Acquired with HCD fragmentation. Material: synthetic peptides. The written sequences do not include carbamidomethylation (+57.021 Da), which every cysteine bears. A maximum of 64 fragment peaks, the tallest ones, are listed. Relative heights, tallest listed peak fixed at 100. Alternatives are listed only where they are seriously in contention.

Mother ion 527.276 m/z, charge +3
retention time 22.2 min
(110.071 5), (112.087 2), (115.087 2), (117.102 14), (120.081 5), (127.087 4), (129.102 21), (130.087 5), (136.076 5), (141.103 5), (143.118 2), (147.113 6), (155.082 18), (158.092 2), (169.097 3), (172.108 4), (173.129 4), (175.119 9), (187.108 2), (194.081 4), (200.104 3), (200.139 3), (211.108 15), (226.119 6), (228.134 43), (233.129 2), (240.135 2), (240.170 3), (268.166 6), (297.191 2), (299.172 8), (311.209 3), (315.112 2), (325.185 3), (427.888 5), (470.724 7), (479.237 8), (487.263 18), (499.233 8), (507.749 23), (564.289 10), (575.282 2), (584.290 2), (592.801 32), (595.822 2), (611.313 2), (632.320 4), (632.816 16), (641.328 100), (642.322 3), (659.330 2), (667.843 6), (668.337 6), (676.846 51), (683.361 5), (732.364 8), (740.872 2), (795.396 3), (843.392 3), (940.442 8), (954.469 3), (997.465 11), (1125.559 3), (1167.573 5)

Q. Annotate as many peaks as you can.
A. 175.12: y(1), 487.26: y(5), 479.24: y(9)++, 507.75: y(10)++, 564.29: y(11)++, 592.80: y(12)++, 641.33: y(13)++, 427.89: y(13)+++, 676.85: y(14)++, 740.87: y(15)++, 228.13: b(2), 299.17: b(3), 158.09: y(1)-NH3, 683.36: y(7)-NH3, 843.39: y(8)-NH3, 940.44: y(9)-NH3, 470.72: y(9)-NH3++, 997.47: y(10)-NH3, 499.23: y(10)-NH3++, 1167.57: y(12)-NH3, 584.29: y(12)-NH3++, 632.32: y(13)-H2O++, 632.82: y(13)-NH3++, 667.84: y(14)-H2O++, 668.34: y(14)-NH3++, 732.36: y(15)-NH3++, 211.11: b(2)-NH3, 200.14: a(2), 127.09: int PG-CO, 141.10: int AP-CO, 155.08: int PG, 169.10: int AP, 172.11: int QA-CO, 200.10: int QA, 226.12: int APG, 268.17: int PGL, 315.11: int GPC, 325.19: int PGLG, 112.09: imm(R-NH3)

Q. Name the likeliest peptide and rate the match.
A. VQAPGLGPCGRPASGR
Assignment confidence: 99%
Next best: n/a